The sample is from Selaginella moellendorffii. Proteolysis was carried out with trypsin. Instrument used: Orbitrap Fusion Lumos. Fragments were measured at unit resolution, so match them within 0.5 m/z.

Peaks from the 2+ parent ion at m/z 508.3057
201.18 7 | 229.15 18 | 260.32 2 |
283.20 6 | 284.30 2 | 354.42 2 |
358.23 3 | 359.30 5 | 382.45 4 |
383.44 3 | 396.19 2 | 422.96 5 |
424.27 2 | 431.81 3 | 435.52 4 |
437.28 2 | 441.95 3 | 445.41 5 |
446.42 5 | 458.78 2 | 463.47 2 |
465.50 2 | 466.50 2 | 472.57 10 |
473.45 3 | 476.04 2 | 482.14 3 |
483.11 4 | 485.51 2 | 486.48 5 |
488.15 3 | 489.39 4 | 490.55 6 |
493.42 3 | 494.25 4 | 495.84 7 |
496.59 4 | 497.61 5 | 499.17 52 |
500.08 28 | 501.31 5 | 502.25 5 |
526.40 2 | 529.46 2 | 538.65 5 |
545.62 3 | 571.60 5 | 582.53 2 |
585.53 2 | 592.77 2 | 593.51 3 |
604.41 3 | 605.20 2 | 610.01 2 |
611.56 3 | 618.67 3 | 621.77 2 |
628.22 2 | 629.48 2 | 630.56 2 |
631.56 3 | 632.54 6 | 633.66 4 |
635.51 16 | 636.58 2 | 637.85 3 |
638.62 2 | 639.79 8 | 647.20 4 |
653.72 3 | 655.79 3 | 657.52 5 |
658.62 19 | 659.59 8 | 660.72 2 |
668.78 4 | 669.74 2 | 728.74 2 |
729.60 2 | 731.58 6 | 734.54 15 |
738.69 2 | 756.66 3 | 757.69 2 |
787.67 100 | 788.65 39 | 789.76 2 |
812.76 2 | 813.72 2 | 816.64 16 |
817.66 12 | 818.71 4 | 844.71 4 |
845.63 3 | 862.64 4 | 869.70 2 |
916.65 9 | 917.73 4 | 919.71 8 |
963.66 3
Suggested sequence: VEESVLVLK
Probability: 99%
Molecular formula: C46H82N10O15; Calculated mass: 1014.5961 Da; Precursor mass error: +0.7 ppm; Matched intensity: 46%; Cleavages seen: 8 of 8; Measured neutral mass: 1014.597 Da; Order not fixed by the main ion series: none
Peak identities: 260.32 -> y(2), 472.57 -> y(4), 571.60 -> y(5), 658.62 -> y(6), 787.67 -> y(7), 916.65 -> y(8), 229.15 -> b(2), 358.23 -> b(3), 445.41 -> b(4), 657.52 -> b(6), 756.66 -> b(7), 869.70 -> b(8), 526.40 -> b(5)-18, 499.17 -> precursor-18(2+), 473.45 -> y(4) M+1, 659.59 -> y(6) M+1, 788.65 -> y(7) M+1, 917.73 -> y(8) M+1